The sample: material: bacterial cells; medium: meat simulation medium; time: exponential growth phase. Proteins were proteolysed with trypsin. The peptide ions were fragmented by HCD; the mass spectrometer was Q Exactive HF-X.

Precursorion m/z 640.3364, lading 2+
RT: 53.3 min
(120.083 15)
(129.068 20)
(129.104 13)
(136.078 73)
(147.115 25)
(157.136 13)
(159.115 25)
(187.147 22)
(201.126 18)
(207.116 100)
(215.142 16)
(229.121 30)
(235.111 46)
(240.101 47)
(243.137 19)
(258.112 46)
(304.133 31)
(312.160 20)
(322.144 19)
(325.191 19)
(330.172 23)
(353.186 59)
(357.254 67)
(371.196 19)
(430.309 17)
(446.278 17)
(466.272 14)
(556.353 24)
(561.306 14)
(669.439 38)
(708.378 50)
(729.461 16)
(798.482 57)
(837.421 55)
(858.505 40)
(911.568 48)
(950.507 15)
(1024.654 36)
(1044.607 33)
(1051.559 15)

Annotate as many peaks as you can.
y_4: 446.278
y_5: 561.306
y_6: 708.378
y_7: 837.421
y_8: 950.507
y_9: 1051.559
b_2: 229.121
b_3: 330.172
b_3-H2O: 312.160
a_2: 201.126
Imm-F: 120.083

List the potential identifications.
LDTLEFDLSAR - 99%
Probably co-isolated: AYSVEEAVALVK, 2+, precursor 639.86. Ions: y_1 147.115, b_2 235.111, b_3 322.144, y_4 430.309, y_7 729.461, y_8 858.505, y_10 1044.607